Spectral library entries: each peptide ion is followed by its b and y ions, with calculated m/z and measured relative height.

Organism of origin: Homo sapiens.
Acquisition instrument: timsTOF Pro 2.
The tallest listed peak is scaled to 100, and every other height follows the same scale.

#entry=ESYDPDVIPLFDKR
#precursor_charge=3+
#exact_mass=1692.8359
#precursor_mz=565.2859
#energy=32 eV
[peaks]
217.08 : 67 "b_2",
303.21 : 100 "y_2",
388.23 : 60 "y_6++",
418.24 : 38 "y_3",
495.17 : 45 "b_4",
551.82 : 73 "y_9++",
565.31 : 68 "y_4",
600.34 : 33 "y_10++",
657.86 : 56 "y_11++",
678.39 : 29 "y_5",
707.25 : 45 "b_6",
739.39 : 66 "y_12++",
775.45 : 93 "y_6",
806.32 : 27 "b_7",
888.53 : 88 "y_7",
919.40 : 23 "b_8",
987.60 : 19 "y_8",
1102.63 : 48 "y_9"
//

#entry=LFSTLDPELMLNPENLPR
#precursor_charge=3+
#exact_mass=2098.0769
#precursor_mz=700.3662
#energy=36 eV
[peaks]
499.30 : 92 "y_4",
628.34 : 55 "y_5",
663.35 : 98 "y_11++",
677.35 : 46 "b_6",
711.87 : 54 "y_12++",
725.39 : 85 "y_6",
839.44 : 100 "y_7",
903.45 : 87 "b_8",
952.52 : 80 "y_8",
1147.57 : 44 "b_10",
1196.65 : 6 "y_10"
//

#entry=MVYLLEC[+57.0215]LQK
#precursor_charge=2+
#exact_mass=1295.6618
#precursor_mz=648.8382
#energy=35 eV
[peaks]
231.12 : 35 "b_2",
394.18 : 44 "b_3",
507.26 : 50 "b_4",
548.29 : 40 "y_4",
620.35 : 27 "b_5",
677.33 : 67 "y_5",
790.41 : 100 "y_6",
903.50 : 27 "y_7",
1066.56 : 37 "y_8",
1165.63 : 32 "y_9"
//

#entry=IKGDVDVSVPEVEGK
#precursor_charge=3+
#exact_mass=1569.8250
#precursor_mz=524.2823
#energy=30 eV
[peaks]
329.67 : 52 "y_6++",
333.18 : 20 "y_3",
414.23 : 28 "b_4",
432.25 : 48 "y_4",
513.30 : 19 "b_5",
561.29 : 18 "y_5",
628.33 : 40 "b_6",
658.34 : 100 "y_6",
727.40 : 18 "b_7",
729.38 : 14 "y_14++",
757.41 : 53 "y_7",
814.43 : 18 "b_8",
844.44 : 14 "y_8",
913.50 : 21 "b_9"
//